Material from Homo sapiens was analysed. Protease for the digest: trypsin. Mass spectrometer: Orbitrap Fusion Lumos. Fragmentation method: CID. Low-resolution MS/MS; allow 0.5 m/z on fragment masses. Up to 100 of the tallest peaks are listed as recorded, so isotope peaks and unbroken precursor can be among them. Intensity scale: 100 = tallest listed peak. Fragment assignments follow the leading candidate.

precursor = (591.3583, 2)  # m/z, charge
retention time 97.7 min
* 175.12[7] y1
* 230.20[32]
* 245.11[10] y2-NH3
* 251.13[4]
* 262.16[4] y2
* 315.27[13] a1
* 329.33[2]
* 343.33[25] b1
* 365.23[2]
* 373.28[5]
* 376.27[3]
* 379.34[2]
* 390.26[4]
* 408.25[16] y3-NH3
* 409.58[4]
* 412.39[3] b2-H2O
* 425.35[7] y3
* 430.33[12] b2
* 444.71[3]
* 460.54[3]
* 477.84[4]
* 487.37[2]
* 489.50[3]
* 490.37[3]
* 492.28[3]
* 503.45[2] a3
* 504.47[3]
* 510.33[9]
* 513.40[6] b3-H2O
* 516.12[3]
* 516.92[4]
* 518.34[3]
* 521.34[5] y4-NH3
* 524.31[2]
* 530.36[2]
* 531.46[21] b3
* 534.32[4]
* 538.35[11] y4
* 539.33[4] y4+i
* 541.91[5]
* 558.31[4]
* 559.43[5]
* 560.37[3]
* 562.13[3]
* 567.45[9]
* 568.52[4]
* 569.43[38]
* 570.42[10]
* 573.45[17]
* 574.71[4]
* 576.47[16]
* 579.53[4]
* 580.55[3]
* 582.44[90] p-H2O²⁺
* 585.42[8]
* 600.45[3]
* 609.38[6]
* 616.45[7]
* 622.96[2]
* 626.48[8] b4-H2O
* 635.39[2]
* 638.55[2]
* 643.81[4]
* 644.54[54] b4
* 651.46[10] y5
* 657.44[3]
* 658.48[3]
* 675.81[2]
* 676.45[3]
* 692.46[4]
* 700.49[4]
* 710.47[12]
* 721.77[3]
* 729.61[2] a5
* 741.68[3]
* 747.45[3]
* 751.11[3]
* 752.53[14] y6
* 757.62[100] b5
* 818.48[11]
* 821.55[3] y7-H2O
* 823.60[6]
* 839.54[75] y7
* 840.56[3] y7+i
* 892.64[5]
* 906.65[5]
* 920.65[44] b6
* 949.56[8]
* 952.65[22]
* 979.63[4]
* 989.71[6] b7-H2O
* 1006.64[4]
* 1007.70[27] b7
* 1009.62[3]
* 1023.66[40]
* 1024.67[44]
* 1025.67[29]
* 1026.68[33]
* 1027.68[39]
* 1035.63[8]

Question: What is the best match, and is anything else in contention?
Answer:
#1 [+229.1629]-LSTILYSR (confidence 99%)